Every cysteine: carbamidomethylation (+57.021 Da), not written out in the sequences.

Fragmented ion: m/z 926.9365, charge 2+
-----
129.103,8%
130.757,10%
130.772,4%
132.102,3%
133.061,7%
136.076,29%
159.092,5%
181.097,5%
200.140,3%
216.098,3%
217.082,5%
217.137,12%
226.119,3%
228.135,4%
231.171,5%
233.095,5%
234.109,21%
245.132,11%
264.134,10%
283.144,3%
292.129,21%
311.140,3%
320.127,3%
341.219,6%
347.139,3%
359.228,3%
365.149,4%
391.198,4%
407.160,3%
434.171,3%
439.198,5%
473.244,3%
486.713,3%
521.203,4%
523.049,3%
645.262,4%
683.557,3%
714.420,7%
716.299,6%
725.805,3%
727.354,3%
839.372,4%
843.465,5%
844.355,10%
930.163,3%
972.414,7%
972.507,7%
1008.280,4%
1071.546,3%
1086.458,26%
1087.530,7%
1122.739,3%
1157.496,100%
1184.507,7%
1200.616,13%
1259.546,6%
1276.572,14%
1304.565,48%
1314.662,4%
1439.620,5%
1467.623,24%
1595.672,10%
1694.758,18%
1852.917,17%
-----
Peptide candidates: {"MIIDKLEEDINSSMTN": "99%"}
PTMs: none
Formula: C76H129N19O30S2
Theoretical neutral mass: 1851.8594 Da
Precursor error: -0.5 ppm
Intensity explained: 20%
Backbone bonds with an ion: 11 of 15
Organism: Homo sapiens
Precursor neutral mass: 1851.858 Da
Ions assigned: y2 = 234.11; b10 = 1200.62; a2 = 217.14; b2 = 245.13; b6 = 714.42; b8 = 972.51; y1 = 133.06; b9 = 1087.53; b7 = 843.47; y2-NH3 = 217.08; y3 = 365.15; b11 = 1314.66; y5-H2O = 521.20; y2-H2O = 216.10; y3-H2O = 347.14; b4 = 473.24; y4-H2O = 434.17

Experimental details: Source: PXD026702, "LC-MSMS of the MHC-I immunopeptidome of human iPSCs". Species sampled: Homo sapiens. Conditions of this sample: strain: Fibro-iPSC; material: cells; treatment: untreated; extract: MHC class I immunoprecipitation (W6/32). Protease: none. The instrument in this experiment was Q Exactive HF.